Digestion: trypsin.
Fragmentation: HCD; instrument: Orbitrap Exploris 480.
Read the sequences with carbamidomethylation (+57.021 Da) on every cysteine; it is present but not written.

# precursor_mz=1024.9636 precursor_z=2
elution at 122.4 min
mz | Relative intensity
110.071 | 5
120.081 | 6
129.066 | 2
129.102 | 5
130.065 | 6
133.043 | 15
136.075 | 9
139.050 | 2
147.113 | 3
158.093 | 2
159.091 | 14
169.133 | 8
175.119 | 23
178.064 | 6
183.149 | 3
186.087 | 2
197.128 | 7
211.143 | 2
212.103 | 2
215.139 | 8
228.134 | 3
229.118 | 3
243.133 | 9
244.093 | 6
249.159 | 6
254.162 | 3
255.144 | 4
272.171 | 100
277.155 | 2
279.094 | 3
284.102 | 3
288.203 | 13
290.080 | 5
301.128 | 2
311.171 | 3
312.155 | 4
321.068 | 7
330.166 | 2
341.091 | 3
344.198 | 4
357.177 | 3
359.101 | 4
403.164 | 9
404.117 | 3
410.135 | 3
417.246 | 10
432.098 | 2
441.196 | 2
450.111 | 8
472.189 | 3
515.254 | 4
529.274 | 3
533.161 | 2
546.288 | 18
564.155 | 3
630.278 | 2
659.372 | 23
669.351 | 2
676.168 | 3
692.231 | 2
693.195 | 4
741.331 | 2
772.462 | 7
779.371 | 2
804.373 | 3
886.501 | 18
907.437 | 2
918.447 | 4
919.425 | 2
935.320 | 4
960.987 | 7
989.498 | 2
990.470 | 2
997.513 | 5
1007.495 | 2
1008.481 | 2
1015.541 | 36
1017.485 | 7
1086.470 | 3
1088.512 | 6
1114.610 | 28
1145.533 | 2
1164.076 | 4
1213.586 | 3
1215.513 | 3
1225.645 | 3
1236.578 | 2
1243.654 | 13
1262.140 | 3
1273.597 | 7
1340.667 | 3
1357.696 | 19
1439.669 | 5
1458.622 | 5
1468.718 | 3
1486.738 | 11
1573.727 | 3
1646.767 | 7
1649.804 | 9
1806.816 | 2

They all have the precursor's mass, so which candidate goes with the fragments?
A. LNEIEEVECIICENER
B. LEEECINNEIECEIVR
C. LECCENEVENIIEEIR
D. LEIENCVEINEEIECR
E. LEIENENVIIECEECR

C
b and y ions that find a matching peak: 3 for A, 3 for B, 16 for C, 3 for D and 3 for E.

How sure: 0.99
Assigned peaks: 175.119: y1, 288.203: y2, 417.246: y3, 546.288: y4, 659.372: y5, 772.462: y6, 886.501: y7, 1015.541: y8, 1114.610: y9, 1243.654: y10, 1357.696: y11, 1486.738: y12, 1646.767: y13, 243.133: b2, 403.164: b3, 935.320: b7, 158.093: y1-NH3, 1225.645: y10-H2O, 1340.667: y11-NH3, 1468.718: y12-H2O, 215.139: a2, 228.134: NI internal, 229.118: EV internal, 244.093: EN internal, 290.080: EC internal, 321.068: CC internal, 357.177: ENI internal, 432.098: ECC-H2O internal, 450.111: ECC internal, 564.155: CCEN internal, 133.043: Imm-C(cam)